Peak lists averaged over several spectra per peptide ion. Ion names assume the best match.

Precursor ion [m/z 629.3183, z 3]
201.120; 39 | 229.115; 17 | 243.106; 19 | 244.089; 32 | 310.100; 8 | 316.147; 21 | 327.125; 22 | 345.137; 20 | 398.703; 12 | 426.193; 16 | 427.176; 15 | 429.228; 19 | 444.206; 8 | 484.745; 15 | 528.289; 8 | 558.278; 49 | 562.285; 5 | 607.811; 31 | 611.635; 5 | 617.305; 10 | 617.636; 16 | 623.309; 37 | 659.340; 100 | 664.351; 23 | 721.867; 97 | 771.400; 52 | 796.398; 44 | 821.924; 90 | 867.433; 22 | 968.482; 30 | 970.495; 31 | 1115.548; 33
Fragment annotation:
y5	562.285
y6	659.340
y7	796.398
y7²⁺	398.703
y8	867.433
y9	968.482
y9²⁺	484.745
y10	1115.548
y10²⁺	558.278
y11²⁺	607.811
y12²⁺	664.351
y13²⁺	721.867
y15²⁺	821.924
b2	244.089
b3	345.137
b4	444.206
b3-H2O	327.125
b4-H2O	426.193
b4-NH3	427.176
precursor-H2O³⁺	623.309
TV internal	201.120
DL internal	229.115
TVD internal	316.147
TVDL internal	429.228
What it could be: {"N[Deamidated]QTVDLVFTAHPTQSAR": "60%", "NQ[Deamidated]TVDLVFTAHPTQSAR": "35%"}
Source protein: Phosphoenolpyruvate carboxylase 1 (PEP1, P04711); Residues: 167-183; Protein's organism: Zea mays

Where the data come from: Sample from Zea mays. Note that fragmentation was by CID.